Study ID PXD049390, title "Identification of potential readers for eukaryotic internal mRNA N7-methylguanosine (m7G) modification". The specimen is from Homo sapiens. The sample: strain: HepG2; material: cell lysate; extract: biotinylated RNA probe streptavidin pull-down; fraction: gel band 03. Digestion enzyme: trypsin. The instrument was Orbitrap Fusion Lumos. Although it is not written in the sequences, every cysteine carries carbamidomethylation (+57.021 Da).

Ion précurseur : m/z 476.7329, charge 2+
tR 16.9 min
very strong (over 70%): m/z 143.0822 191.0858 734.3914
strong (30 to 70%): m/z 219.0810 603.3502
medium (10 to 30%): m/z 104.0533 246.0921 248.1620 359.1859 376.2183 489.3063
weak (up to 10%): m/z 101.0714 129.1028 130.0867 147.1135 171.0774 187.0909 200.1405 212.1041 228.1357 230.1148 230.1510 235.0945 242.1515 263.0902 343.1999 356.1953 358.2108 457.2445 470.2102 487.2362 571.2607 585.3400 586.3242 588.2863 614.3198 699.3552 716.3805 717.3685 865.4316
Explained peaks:
734.3914 → y6
191.0858 → a2
603.3502 → y5
219.0810 → b2
489.3063 → y4
246.0921 → int. MN
104.0533 → immonium M
359.1859 → y6-NH3++
248.1620 → y2
376.2183 → y3
358.2108 → y3-H2O
717.3685 → y6-NH3
586.3242 → y5-NH3
487.2362 → int. MNLQ
716.3805 → y6-H2O
356.1953 → int. NLQ
147.1135 → y1
235.0945 → int. MM-CO
865.4316 → y7
242.1515 → int. LQ
129.1028 → y1-H2O
228.1357 → int. NL
230.1510 → y2-H2O
200.1405 → int. NL-CO
230.1148 → int. QT
457.2445 → int. NLQT
343.1999 → int. LQT
101.0714 → immonium Q
130.0867 → y1-NH3
585.3400 → y5-H2O
263.0902 → int. MM
212.1041 → int. QT-H2O
Leading candidate: SMMNLQTK
Chance of being right: 99%
Alternatives: none found
Formula: C38H69N11O13S2
Monoisotopic mass: 951.4518 Da
Intensity explained: 79%
Protein match: DNA topoisomerase 1 (TOP1, P11387)
Position in protein: 643-650
Protein's organism: Homo sapiens